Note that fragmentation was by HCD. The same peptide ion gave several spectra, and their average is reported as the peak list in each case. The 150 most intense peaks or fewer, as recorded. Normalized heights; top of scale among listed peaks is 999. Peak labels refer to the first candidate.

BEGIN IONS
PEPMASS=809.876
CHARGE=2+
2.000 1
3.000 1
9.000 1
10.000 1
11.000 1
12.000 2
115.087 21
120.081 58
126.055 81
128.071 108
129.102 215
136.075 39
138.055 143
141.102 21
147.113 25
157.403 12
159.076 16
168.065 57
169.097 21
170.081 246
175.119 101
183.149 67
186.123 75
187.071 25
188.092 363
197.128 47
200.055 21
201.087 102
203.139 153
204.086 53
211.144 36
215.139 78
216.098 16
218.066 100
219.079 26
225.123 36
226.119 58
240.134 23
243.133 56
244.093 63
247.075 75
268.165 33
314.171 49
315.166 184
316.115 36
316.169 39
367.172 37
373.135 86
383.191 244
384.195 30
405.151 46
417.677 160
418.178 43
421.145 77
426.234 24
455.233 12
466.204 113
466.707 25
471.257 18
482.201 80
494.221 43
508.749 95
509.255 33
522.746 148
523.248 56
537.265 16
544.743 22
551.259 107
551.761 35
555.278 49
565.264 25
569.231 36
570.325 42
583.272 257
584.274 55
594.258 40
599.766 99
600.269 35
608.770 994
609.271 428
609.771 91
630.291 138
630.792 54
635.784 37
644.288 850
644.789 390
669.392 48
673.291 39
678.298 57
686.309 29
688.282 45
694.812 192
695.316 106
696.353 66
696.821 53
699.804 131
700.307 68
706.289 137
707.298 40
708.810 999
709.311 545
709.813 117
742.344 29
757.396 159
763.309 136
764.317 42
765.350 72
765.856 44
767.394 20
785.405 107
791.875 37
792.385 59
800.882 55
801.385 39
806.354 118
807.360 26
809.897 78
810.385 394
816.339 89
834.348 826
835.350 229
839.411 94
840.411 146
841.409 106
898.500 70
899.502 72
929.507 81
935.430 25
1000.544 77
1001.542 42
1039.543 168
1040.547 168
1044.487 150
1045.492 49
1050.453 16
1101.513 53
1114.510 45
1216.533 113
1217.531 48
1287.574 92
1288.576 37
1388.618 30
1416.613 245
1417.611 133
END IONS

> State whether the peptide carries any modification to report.
No, none.

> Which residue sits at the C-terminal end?
Alanine [A].

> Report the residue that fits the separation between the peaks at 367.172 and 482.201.
The interval measures 115.029 and matches aspartate (D), residue mass 115.027.

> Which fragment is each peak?
203.14: y(2), 785.41: y(8), 367.17: b(4), 482.20: b(5), 569.23: b(6), 706.29: b(7), 763.31: b(8), 834.35: b(9), 417.68: b(9)(2+), 466.20: b(10)(2+), 1044.49: b(11), 522.75: b(11)(2+), 1101.51: b(12), 551.26: b(12)(2+), 1216.53: b(13), 608.77: b(13)(2+), 1287.57: b(14), 644.29: b(14)(2+), 1416.61: b(15), 708.81: b(15)(2+), 765.35: b(16)(2+), 314.17: y(3)-H2O, 767.39: y(8)-H2O, 688.28: b(7)-H2O, 816.34: b(9)-H2O, 599.77: b(13)-H2O(2+), 699.80: b(15)-H2O(2+), 678.30: a(7), 806.35: a(9), 1388.62: a(15), 141.10: AP-CO internal, 159.08: GT internal, 169.10: AP internal, 183.15: PL-CO internal, 187.07: DA internal, 201.09: AE internal, 211.14: PL internal, 215.14: EI-CO internal, 225.12: EI-H2O internal, 226.12: GAP internal, 243.13: EI internal, 244.09: GDA internal, 268.17: PLG internal, 316.12: DAE internal, 373.14: GDAE internal, 383.19: PLGD internal, 583.27: PLGDAE internal, 384.20: PLGD internal iso1, 418.18: b(9)(2+) iso1, 466.71: b(10)(2+) iso1, 523.25: b(11)(2+) iso1, 551.76: b(12)(2+) iso1, 584.27: PLGDAE internal iso1, 600.27: b(13)-H2O(2+) iso1, 609.27: b(13)(2+) iso1, 609.77: b(13)(2+) iso2, 644.79: b(14)(2+) iso1, 700.31: b(15)-H2O(2+) iso1, 707.30: b(7) iso1, 709.31: b(15)(2+) iso1, 709.81: b(15)(2+) iso2, 764.32: b(8) iso1, 765.86: b(16)(2+) iso1, 807.36: a(9) iso1, 835.35: b(9) iso1, 1045.49: b(11) iso1, 1217.53: b(13) iso1, 1288.58: b(14) iso1, 1417.61: b(15) iso1

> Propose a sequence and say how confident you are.
AGTHDSHGAPLGDAEIA (secure, 99%)

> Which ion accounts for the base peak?
The peak at m/z 708.810 is b(15)(2+): the first 15 residues (AGTHDSHGAPLGDAE), charge 2+.

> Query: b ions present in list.
b4, b5, b6, b7, b8, b9, b10, b11, b12, b13, b14, b15 and b16.

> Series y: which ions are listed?
y2 and y8.